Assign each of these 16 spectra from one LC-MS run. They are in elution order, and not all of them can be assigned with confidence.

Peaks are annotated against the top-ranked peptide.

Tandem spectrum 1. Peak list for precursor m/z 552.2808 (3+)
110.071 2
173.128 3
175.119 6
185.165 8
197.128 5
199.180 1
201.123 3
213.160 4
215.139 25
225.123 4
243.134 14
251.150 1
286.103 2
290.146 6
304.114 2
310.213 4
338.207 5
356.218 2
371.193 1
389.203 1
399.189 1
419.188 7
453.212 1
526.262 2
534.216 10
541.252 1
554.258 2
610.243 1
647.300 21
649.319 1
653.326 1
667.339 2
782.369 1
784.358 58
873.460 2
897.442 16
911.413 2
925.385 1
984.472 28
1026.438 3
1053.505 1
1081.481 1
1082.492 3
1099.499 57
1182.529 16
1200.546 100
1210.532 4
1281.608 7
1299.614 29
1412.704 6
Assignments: 110.071 imm. H, 173.128 internal-VT-28, 175.119 y1, 185.165 internal-IV-28, 201.123 internal-VT, 213.160 internal-IV, 215.139 a2, 225.123 b2-18, 243.134 b2, 251.150 internal-IH, 286.103 internal-TN[Deamidated]S-18, 290.146 y2, 304.114 internal-TN[Deamidated]S, 338.207 b3-18, 356.218 b3, 419.188 y3, 453.212 internal-N[Deamidated]SIH, 534.216 y4, 541.252 y9-18(2+), 647.300 y5, 784.358 y6, 897.442 y7, 984.472 y8, 1081.481 y9-18, 1099.499 y9, 1182.529 y10-18, 1200.546 y10, 1281.608 y11-18, 1299.614 y11, 1412.704 y12
Matches: {"ELIVTN[Deamidated]SIHLDEDR": 0.98}
Chemical formula: C70H115N19O27; Taxon: Staphylococcus aureus; Measured neutral mass: 1653.821 Da

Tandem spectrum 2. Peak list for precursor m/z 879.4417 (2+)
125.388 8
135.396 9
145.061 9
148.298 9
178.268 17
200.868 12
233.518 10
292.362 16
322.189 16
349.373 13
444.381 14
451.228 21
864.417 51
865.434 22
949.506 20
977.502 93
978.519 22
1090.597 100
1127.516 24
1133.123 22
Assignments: 145.061 internal-SG, 322.189 b3, 451.228 b4, 864.417 b8, 949.506 a9, 977.502 b9
Matches: {"LAHEINADLIM[Oxidation]SGTSGL": 0.90}
Chemical formula: C74H124N20O27S; Taxon: Staphylococcus aureus; Measured neutral mass: 1756.869 Da

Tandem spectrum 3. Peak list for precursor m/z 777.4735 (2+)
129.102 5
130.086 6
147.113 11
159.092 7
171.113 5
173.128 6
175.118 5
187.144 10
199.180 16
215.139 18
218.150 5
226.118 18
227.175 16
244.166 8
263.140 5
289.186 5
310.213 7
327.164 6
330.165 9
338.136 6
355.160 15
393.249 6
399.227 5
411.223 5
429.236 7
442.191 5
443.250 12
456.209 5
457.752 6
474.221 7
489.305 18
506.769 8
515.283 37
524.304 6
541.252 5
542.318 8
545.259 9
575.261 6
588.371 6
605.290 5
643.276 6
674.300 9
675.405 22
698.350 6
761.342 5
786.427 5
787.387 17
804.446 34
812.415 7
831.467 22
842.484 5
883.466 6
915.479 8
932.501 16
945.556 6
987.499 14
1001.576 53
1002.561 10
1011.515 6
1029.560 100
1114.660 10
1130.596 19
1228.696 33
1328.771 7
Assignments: 129.102 y1-18, 130.086 y1-17, 147.113 y1, 199.180 a2, 227.175 b2, 244.166 y2, 831.467 y7, 1001.576 y9, 1114.660 y10, 1228.696 y11
Matches: {"IIVNIIGMIEITPK": 0.55, "LLVNLGINSITALGR": 0.30}
Measured neutral mass: 1552.932 Da

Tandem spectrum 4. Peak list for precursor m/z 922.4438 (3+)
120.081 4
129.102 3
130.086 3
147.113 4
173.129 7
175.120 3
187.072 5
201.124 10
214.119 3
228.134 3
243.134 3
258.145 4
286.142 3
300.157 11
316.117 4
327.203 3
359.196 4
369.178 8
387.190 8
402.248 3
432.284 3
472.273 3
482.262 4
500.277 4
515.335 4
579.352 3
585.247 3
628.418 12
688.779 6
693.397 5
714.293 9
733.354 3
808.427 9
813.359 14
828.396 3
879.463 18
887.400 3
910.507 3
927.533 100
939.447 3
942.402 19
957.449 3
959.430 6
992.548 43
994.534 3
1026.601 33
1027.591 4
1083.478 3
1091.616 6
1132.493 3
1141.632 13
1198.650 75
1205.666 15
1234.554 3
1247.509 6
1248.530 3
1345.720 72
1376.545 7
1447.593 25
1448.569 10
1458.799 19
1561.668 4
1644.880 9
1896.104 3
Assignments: 120.081 imm. F, 129.102 y1-18, 130.086 y1-17, 147.113 y1, 300.157 internal-IAD, 316.117 internal-DEA, 327.203 internal-LNV, 432.284 y4, 579.352 y5, 585.247 b5, 688.779 b11(2+), 693.397 y6, 714.293 b6, 808.427 y7, 813.359 b7, 879.463 y8, 887.400 b15(2+), 942.402 b8, 992.548 y9, 1091.616 y10, 1205.666 y11, 1247.509 b10, 1376.545 b11, 1447.593 b12
Matches: {"NGEFHEVEW[Trp->Kynurenin]DEALNVIADNFTAIK": 0.90}
Chemical formula: C123H181N31O42; Measured neutral mass: 2764.310 Da

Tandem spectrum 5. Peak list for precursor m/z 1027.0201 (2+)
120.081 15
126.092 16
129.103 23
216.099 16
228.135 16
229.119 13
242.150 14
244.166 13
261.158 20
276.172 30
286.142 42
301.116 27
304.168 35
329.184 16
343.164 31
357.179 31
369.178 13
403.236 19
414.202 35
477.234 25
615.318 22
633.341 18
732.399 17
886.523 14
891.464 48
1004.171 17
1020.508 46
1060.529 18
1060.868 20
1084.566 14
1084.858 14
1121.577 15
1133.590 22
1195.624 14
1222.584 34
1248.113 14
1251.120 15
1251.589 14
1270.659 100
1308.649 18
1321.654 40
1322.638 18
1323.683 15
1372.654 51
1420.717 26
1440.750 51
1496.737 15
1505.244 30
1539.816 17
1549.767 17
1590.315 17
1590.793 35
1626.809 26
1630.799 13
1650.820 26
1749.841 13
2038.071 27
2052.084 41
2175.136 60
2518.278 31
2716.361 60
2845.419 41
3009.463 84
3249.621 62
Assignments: 120.081 imm. F, 129.103 a1, 244.166 y2, 276.172 a2, 304.168 b2, 403.236 b3, 615.318 b5-18, 732.399 b6, 1222.584 y10, 1321.654 y11, 1420.717 y12, 1549.767 y13, 1650.820 y14
Matches: {"[Carbamidomethyl]-VFVTEVVC[Carbamidomethyl]DSVQFLEPK": 0.30}
Measured neutral mass: 2052.026 Da

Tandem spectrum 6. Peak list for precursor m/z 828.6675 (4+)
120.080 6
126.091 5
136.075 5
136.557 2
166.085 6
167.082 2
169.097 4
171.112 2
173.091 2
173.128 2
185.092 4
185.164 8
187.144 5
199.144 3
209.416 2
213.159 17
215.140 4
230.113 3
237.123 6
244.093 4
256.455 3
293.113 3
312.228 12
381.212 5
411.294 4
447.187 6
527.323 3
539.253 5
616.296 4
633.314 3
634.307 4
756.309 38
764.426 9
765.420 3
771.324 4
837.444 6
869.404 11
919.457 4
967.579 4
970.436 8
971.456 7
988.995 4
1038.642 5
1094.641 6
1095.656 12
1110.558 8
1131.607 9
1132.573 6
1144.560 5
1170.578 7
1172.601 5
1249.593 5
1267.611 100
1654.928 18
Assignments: 136.075 imm. Y, 167.082 internal-PS-18, 171.112 internal-AV, 185.092 internal-PS, 185.164 a2, 187.144 internal-LT-28, 213.159 b2, 215.140 internal-LT, 244.093 internal-NE, 312.228 b3, 527.323 b5, 539.253 y5, 634.307 y12(2+), 756.309 y7, 764.426 b8-18, 765.420 b8-17, 869.404 y8, 970.436 y9, 1170.578 y11, 1249.593 y12-18, 1267.611 y12
Matches: {"VLVNTPSAVGGIGDMYNELIPSLTLGC[Carbamidomethyl]GSYGR isolated at M+1": 0.90}
Chemical formula: C144H232N38O47S2; Measured neutral mass: 3310.641 Da (M+1 peak)

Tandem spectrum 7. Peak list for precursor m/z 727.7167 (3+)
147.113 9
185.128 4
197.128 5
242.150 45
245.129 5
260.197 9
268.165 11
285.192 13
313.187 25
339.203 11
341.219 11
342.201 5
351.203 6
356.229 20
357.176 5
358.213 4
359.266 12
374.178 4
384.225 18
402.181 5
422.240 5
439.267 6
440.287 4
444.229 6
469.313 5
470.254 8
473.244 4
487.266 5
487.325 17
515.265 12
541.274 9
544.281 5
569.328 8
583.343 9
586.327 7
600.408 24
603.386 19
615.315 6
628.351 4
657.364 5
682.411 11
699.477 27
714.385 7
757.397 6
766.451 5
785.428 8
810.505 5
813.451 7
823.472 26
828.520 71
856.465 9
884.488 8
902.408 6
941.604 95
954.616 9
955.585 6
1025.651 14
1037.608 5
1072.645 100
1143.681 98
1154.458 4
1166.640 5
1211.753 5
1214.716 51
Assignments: 147.113 y1, 359.266 y3, 603.386 y5, 766.451 y6, 823.472 y7, 902.408 b8, 1037.608 y9, 1166.640 y10
Matches: {"ESTDIDK[Acetyl]AIETLGYPFIVK": 0.30, "[Acetyl]-ESTDIDKAIETLGYPFIVK": 0.05}
Measured neutral mass: 2180.128 Da

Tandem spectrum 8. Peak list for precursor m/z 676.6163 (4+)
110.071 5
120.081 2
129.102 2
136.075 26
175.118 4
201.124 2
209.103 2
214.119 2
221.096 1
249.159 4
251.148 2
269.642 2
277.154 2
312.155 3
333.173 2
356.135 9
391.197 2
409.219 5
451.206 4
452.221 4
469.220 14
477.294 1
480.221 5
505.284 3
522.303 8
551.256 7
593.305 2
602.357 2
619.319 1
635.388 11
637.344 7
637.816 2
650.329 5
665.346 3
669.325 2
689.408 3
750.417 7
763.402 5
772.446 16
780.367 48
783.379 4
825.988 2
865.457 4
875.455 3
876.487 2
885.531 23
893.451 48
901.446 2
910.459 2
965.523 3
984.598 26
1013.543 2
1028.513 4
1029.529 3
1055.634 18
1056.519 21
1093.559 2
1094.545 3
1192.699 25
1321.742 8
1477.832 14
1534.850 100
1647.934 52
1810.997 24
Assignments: 110.071 imm. H, 136.075 imm. Y, 175.118 y1, 209.103 internal-HA, 214.119 internal-GGV, 249.159 internal-LY-28, 251.148 internal-LH, 277.154 internal-LY, 312.155 internal-PVD, 333.173 b5(2+), 356.135 b2, 391.197 internal-YIGG, 409.219 y3, 451.206 b3-18, 469.220 b3, 522.303 y4, 635.388 y5, 637.344 a5, 665.346 b5, 772.446 y6, 780.367 b6, 865.457 a7, 885.531 y7, 893.451 b7, 984.598 y8, 1055.634 y9, 1056.519 b8, 1192.699 y10, 1321.742 y11, 1477.832 y13, 1534.850 y14, 1647.934 y15, 1810.997 y16
Matches: {"HW[Dioxidation]LPVDLYIGGVEHAVLHLLYAR": 0.90}
Chemical formula: C128H191N33O32; Taxon: Staphylococcus aureus; Measured neutral mass: 2702.436 Da

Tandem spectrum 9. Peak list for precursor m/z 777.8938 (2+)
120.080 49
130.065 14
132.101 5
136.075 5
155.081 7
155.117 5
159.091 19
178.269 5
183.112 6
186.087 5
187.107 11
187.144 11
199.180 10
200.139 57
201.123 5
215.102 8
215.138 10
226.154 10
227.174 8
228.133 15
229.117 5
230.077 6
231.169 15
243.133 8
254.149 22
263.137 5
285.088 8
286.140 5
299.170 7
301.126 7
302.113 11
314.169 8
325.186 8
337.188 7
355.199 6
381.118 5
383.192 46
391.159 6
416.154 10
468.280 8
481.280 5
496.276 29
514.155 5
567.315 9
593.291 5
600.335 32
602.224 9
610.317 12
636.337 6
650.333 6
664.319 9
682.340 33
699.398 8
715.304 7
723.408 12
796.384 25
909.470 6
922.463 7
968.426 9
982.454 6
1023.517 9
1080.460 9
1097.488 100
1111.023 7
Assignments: 132.101 y1, 159.091 imm. W, 200.139 a2, 228.133 b2, 231.169 y2, 254.149 internal-PGV, 286.140 internal-GVE, 314.169 internal-EIA, 325.186 b3, 383.192 internal-PGVE, 416.154 internal-DNW, 481.280 b5, 496.276 internal-PGVEI, 567.315 internal-PGVEIA, 593.291 b6-17, 610.317 b6, 723.408 b7, 909.470 b9
Matches: {"NLPGVEIADNWDVL": 0.98}
Chemical formula: C70H107N17O23; Measured neutral mass: 1553.773 Da

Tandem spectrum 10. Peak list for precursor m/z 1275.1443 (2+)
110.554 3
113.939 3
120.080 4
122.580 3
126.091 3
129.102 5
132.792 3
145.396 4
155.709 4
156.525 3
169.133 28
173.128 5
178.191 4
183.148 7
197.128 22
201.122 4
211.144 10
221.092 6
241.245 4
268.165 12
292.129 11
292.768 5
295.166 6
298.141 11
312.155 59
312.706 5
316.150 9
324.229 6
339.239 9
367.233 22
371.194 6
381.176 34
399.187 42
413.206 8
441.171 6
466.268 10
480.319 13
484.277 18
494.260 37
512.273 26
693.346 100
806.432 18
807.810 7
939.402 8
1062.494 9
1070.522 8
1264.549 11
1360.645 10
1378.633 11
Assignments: 221.092 b2, 268.165 internal-PIG, 292.129 b3, 295.166 y2, 298.141 internal-SDL-18, 312.155 internal-PVD, 316.150 internal-SDL, 324.229 internal-LPI, 367.233 internal-PIGV, 399.187 internal-PVDS, 413.206 internal-SDLP, 480.319 internal-PIGVI, 512.273 internal-PVDSL, 693.346 y6, 806.432 y7, 1062.494 b10, 1264.549 b12
Matches: {"GYALAEQNNTSDLPIGVIPVDSLY": 0.80}
Measured neutral mass: 2548.274 Da

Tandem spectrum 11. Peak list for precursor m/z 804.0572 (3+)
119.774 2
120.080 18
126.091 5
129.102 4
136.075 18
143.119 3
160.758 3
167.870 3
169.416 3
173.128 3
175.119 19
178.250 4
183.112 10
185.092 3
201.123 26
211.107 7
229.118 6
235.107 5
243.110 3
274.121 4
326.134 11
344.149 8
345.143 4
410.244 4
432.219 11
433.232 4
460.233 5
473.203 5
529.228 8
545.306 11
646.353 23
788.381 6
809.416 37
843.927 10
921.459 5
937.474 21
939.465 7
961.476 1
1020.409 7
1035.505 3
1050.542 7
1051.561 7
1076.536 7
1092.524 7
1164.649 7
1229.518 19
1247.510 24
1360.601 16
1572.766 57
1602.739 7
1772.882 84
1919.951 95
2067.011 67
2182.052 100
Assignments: 120.080 imm. F, 136.075 imm. Y, 175.119 y1, 201.123 a2, 211.107 b2-18, 229.118 b2, 235.107 internal-FS, 326.134 b3-18, 344.149 b3, 432.219 y4, 460.233 y8-18(2+), 473.203 b4-18, 545.306 y5, 646.353 y6, 809.416 y7, 937.474 y8, 1229.518 b11-18, 1247.510 b11, 1360.601 b12, 1572.766 y14, 1772.882 y16, 1919.951 y17, 2067.011 y18, 2182.052 y19
Matches: {"EVDFFSIGTNDLIQYTLAADR with a sodium ion in place of a proton (+21.982 Da) (unlocalised)": 0.90}
Measured neutral mass: 2409.150 Da

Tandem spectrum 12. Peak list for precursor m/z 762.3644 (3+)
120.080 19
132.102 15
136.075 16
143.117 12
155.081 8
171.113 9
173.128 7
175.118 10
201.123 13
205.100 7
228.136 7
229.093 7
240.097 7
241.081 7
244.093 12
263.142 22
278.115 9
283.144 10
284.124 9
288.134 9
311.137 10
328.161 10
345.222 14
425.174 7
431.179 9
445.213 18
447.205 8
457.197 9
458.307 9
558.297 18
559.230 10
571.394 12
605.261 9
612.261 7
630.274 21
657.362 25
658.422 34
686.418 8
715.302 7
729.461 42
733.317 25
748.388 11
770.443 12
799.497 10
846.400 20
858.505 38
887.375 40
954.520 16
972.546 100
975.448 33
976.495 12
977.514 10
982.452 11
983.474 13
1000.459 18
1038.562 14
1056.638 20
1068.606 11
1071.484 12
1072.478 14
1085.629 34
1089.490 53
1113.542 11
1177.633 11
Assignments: 120.080 imm. F, 132.102 y1, 136.075 imm. Y, 155.081 b2-18, 263.142 y2, 284.124 b3-18, 328.161 internal-QAQ, 431.179 b4, 612.261 b6-18, 630.274 b6, 887.375 b8, 982.452 b9-18, 1000.459 b9, 1113.542 b10
Matches: {"ATEEQAQELLNNVNYFGTML": 0.90}
Chemical formula: C99H153N25O35S; Taxon: Staphylococcus aureus; Measured neutral mass: 2284.071 Da

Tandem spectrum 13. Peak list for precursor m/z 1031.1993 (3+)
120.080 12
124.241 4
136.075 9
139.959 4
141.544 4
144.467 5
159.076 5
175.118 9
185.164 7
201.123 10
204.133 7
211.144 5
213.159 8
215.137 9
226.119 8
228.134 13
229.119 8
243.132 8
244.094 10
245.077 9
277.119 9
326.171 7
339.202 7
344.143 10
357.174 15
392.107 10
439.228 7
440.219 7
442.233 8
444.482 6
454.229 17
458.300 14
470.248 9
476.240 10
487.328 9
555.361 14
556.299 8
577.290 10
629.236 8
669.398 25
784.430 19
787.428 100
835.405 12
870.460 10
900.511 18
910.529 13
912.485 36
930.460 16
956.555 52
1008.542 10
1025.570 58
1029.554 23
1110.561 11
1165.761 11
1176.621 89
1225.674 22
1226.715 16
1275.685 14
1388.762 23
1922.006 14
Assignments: 120.080 imm. F, 175.118 y1, 185.164 a2, 213.159 b2, 344.143 internal-LN[Deamidated]D, 476.240 y4, 556.299 b5, 577.290 y5, 787.428 y7, 900.511 y8, 910.529 b8, 1029.554 y9, 1176.621 y10, 1275.685 y11
Matches: {"VILN[Deamidated]DILQISSEVDEM[Oxidation]VFELPITATER": 0.85}
Chemical formula: C136H223N31O48S; Measured neutral mass: 3090.576 Da

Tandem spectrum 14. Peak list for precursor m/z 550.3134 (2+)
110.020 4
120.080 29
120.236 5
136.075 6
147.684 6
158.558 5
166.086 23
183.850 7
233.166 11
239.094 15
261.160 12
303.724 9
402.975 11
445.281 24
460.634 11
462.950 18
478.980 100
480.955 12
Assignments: 120.080 imm. F, 136.075 imm. Y, 166.086 y1, 233.166 a2, 261.160 b2, 445.281 b4
Matches: {"FLLALYNVF": 0.75}
Measured neutral mass: 1098.612 Da

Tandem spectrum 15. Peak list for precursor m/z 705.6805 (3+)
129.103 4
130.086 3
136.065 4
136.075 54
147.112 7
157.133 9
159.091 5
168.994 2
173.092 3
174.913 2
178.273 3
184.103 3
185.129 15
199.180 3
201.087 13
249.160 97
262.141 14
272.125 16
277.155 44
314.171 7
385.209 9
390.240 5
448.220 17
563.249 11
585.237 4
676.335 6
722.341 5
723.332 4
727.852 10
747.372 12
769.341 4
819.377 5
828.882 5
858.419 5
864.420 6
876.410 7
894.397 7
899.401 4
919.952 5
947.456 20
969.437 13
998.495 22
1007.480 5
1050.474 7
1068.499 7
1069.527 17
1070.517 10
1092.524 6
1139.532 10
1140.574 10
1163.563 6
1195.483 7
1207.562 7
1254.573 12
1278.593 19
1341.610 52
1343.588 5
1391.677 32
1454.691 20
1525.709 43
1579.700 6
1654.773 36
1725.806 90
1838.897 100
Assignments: 129.103 y1-18, 130.086 y1-17, 136.075 imm. Y, 147.112 y1, 157.133 internal-IA-28, 159.091 imm. W, 173.092 internal-AE-28, 185.129 internal-IA, 201.087 internal-AE, 249.160 a2, 262.141 y2, 272.125 internal-AEA, 277.155 b2, 314.171 internal-IAE, 385.209 internal-IAEA, 390.240 b3, 448.220 y3, 563.249 y4, 676.335 y5, 727.852 y13(2+), 747.372 y6, 819.377 y15-17(2+), 858.419 y7-18, 876.410 y7, 919.952 y17(2+), 947.456 y8, 998.495 b9, 1069.527 b10, 1254.573 y11, 1341.610 y12, 1454.691 y13, 1525.709 y14, 1654.773 y15, 1725.806 y16, 1838.897 y17
Matches: {"YIIAEALSDAVAEALDWDK with a sodium ion in place of a proton (+21.982 Da) (unlocalised)": 0.90}
Measured neutral mass: 2114.020 Da

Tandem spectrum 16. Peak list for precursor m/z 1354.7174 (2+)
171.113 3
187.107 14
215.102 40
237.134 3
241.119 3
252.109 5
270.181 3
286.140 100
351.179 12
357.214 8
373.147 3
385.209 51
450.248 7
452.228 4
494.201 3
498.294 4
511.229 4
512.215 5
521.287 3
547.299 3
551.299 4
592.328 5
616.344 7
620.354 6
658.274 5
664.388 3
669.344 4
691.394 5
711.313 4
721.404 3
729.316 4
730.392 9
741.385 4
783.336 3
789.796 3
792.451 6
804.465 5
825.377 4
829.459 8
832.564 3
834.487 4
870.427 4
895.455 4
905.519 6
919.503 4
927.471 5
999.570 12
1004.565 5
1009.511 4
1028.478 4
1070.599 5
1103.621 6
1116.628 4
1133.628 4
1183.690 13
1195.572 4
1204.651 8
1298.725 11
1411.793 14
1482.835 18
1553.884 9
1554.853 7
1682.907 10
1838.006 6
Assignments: 171.113 internal-VA, 187.107 a2, 215.102 b2, 237.134 internal-HV, 252.109 internal-NH, 270.181 internal-VAV, 286.140 b3, 351.179 internal-VNH, 357.214 a4, 385.209 b4, 450.248 internal-VNHV, 452.228 internal-NHVT, 498.294 b5, 616.344 y5, 669.344 b8, 730.392 y6, 829.459 y7, 870.427 b10, 927.471 b11, 999.570 y9, 1009.511 b12-17, 1070.599 y10, 1183.690 y11, 1298.725 y12, 1411.793 y13, 1482.835 y14, 1553.884 y15, 1682.907 y16
Matches: {"DVAVIGGGNSGVEAAIDLAGIVNHVTLF": 0.99}
Chemical formula: C120H194N32O39; Taxon: Staphylococcus aureus; Measured neutral mass: 2707.420 Da

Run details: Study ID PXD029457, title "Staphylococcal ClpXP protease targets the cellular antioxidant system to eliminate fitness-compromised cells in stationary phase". Taxonomy: Staphylococcus aureus. Digestion of the proteins employed trypsin. Instrument used: Orbitrap Fusion Lumos.